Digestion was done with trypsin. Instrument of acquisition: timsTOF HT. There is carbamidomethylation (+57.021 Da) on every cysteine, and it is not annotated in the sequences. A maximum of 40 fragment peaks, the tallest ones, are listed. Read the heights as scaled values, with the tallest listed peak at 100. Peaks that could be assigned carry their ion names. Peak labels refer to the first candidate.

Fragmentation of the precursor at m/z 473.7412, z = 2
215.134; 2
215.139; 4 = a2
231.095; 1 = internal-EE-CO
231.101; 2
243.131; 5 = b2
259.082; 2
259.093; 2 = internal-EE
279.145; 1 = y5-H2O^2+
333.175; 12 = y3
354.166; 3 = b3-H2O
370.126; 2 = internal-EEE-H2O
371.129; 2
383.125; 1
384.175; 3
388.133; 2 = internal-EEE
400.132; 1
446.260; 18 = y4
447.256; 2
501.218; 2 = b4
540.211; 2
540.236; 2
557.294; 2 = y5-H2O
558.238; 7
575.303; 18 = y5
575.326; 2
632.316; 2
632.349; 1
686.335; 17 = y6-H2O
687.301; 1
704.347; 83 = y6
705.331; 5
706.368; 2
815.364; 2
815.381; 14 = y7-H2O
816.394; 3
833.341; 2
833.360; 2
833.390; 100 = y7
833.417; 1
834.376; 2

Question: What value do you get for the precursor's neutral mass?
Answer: 945.468 Da [(m/z − 1.00728) × 2].

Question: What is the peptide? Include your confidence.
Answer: IEEELGEK
Estimated probability: 99%

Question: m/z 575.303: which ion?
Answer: The identity of the m/z 575.303 peak is y5: the last 5 residues (ELGEK), charge 1+.

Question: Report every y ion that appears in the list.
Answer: y3, y4, y5, y6 and y7.

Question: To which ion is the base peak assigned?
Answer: At m/z 833.390 the ion is y7, which denotes the last 7 residues (EEELGEK), charge 1+.

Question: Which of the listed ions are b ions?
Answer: b2 and b4.